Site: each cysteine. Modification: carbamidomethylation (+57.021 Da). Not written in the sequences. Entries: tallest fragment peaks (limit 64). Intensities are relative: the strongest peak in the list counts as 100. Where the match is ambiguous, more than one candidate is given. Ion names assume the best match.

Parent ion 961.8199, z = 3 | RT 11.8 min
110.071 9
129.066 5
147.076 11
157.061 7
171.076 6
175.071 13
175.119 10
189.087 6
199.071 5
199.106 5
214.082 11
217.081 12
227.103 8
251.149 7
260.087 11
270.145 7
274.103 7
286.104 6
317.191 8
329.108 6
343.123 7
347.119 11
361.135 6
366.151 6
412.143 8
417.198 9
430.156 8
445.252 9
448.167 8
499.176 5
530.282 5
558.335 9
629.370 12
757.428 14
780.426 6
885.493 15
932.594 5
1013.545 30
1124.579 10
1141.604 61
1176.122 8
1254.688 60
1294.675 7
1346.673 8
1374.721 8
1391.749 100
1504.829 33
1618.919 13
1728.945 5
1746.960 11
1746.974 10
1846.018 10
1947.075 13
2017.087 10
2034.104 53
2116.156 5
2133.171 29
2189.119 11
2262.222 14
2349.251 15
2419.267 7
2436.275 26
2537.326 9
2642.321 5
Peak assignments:
1391.749: y12
1141.604: y10
1254.688: y11
2034.104: y18
1504.829: y13
1013.545: y9
2133.171: y19
2436.275: y22
2349.251: y21
885.493: y8
757.428: y7
2262.222: y20
175.071: b2
1947.075: y17
217.081: int DT
629.370: y6
260.087: int SGD
214.082: b3-H2O
347.119: b4
1746.960: y15
147.076: a2
1124.579: y10-NH3
1846.018: y16
175.119: y1
2017.087: y18-NH3
445.252: y4
417.198: int EVST
110.071: immonium H
2537.326: y23
558.335: y5
317.191: y3
448.167: b5
430.156: b5-H2O
1374.721: y12-NH3
251.149: int LH
2419.267: y22-NH3
274.103: int GDT
157.061: b2-H2O
361.135: int SGDT
171.076: int TS-H2O
189.087: int TS
329.108: b4-H2O
2116.156: y19-NH3
199.071: int DT-H2O
1728.945: y15-H2O
Proposed peptide: SSGDTSSEVSTVELLHLQQQQALQAAR, 99%
PTMs: none | Matched intensity: 85% | Backbone bonds with an ion: 22 of 26 | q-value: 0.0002

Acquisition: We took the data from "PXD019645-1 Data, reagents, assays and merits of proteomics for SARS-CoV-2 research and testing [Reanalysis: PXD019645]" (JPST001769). The protease here was trypsin. Instrument for these spectra: Orbitrap Fusion Lumos.